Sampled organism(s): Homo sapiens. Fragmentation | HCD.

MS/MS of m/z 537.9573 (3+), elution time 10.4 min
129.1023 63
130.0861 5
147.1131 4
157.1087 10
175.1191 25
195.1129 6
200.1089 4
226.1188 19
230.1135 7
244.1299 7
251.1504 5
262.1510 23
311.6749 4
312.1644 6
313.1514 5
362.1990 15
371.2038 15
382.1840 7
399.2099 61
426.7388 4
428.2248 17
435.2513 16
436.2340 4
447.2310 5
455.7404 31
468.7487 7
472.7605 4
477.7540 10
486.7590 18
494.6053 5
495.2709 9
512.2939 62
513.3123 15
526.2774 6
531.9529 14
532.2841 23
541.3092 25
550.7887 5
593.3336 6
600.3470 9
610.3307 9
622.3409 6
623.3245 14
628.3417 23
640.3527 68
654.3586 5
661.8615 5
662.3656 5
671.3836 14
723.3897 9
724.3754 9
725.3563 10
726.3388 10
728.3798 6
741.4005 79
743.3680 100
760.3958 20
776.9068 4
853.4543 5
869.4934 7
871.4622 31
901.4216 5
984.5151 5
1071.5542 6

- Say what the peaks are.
  157.1087 → y1-H2O
175.1191 → y1
200.1089 → y3^2
230.1135 → internal TQ
244.1299 → internal DK
251.1504 → internal LH
262.1510 → y2
311.6749 → y5-H2O^2
312.1644 → y5-NH3^2
362.1990 → y6-H2O^2
371.2038 → y6^2
382.1840 → y3-NH3
399.2099 → y3
426.7388 → y7-NH3^2
428.2248 → b4
435.2513 → y7^2
436.2340 → b8^2
477.7540 → b9-H2O^2
486.7590 → b9^2
495.2709 → y4-NH3
512.2939 → y4
513.3123 → a5
531.9529 → prec-H2O^3
532.2841 → prec-NH3^3
541.3092 → b5
550.7887 → b10^2
600.3470 → a6
610.3307 → b6-H2O
622.3409 → y5-H2O
623.3245 → y5-NH3
628.3417 → b6
640.3527 → y5
723.3897 → y6-H2O
724.3754 → y6-NH3
725.3563 → b7-H2O
726.3388 → b7-NH3
728.3798 → y13^2
741.4005 → y6
743.3680 → b7
853.4543 → b8-H2O
869.4934 → y7
871.4622 → b8
984.5151 → y8
1071.5542 → y9

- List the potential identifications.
  1. RPSSLSDKTQLHSR (prob. 99%)

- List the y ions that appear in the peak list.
  y1, y2, y3, y4, y5, y6, y7, y8, y9 and y13.

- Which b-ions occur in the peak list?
  b4, b5, b6, b7, b8, b9 and b10.

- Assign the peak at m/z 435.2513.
  It is y7^2 at m/z 435.2513: the last 7 residues (KTQLHSR), charge 2+.